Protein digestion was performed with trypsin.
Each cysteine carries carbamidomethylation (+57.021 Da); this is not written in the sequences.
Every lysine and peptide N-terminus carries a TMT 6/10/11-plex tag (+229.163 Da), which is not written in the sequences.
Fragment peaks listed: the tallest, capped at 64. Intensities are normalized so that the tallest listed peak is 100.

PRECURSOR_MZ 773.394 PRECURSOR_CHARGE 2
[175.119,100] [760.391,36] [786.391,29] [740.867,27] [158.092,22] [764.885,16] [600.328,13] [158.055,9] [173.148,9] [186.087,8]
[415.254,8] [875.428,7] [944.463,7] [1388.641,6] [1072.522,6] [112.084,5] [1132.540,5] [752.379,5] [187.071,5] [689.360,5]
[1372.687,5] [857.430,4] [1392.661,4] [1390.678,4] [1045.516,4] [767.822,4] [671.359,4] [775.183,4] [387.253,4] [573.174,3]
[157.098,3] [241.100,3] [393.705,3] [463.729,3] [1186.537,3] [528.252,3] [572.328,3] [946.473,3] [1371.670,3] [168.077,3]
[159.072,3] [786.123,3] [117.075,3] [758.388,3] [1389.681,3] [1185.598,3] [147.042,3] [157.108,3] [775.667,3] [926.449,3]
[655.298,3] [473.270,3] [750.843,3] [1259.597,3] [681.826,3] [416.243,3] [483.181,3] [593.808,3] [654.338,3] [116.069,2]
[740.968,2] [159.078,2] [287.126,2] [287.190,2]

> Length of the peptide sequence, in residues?
13 residues in total.

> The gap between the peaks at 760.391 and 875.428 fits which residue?
The separation is 115.037, consistent with aspartate (D) at residue mass 115.027.

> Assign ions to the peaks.
- y1 +R, 175.119
- y6, 689.360
- y7 +A, 760.391
- y8 +D, 875.428
- y9 +A, 946.473
- y12 +QGQ, 1259.597
- b1 +G, 287.190
- b2 +Q, 415.254
- b4 +GQ, 600.328
- b5 +A, 671.359
- b6 +D, 786.391
- b7 +A, 857.430
- b8 +S, 944.463
- b9 +Q, 1072.522
- b10 +L, 1185.598
- b12 +AD, 1371.670
- y1-H2O, 157.108
- y1-NH3, 158.092
- b5-NH3, 654.338
- b8-H2O, 926.449
- a2, 387.253
- precursor-NH3^2, 764.885
- int(AS), 159.078
- int(QG), 186.087
- int(AD), 187.071

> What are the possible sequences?
GQGQADASQLADR
Confidence: 99%

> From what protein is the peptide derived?
TPR_REGION domain-containing protein (HaLaN_02429, A0A699YC03, Haematococcus lacustris), residues 237 to 249.